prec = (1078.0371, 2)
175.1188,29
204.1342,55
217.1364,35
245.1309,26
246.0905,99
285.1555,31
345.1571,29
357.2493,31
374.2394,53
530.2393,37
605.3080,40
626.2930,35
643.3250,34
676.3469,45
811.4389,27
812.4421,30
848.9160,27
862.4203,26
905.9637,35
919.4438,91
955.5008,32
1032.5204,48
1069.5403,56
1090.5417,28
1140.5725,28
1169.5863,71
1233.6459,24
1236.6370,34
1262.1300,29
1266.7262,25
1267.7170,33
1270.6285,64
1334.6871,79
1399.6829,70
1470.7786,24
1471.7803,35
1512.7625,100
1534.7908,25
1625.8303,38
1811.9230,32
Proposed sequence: MNVGQILETHLGWAC(cam)AGLGK
Conf.: 99%
PTMs: carbamidomethylation on C15 | Elemental formula: C94H151N27O27S2 | Theoretical neutral mass: 2154.0714 Da | Precursor error: -5.5 ppm | Backbone bonds with an ion: 14 of 19
Explained peaks:
* 204.13 = y2
* 374.24 = y4
* 605.31 = y6
* 676.35 = y7
* 862.42 = y8
* 919.44 = y9
* 1032.52 = y10
* 1169.59 = y11
* 1270.63 = y12
* 1399.68 = y13
* 1512.76 = y14
* 1625.83 = y15
* 905.96 = y17++
* 955.50 = y18++
* 246.09 = b2
* 345.16 = b3
* 530.24 = b5
* 643.33 = b6
* 1236.64 = b11
* 626.29 = b6-NH3
* 1069.54 = p-NH3++
* 285.16 = VGQ internal

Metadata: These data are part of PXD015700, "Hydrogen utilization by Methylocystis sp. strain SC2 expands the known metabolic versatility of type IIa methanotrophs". Sample: Methylocystis hydrogenophila. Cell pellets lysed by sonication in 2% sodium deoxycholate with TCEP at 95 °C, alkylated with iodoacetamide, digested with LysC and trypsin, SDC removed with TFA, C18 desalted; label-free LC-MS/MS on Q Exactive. Experimental condition: strain: SC2; material: cells. Proteolytic enzyme: trypsin. Acquired on Q Exactive.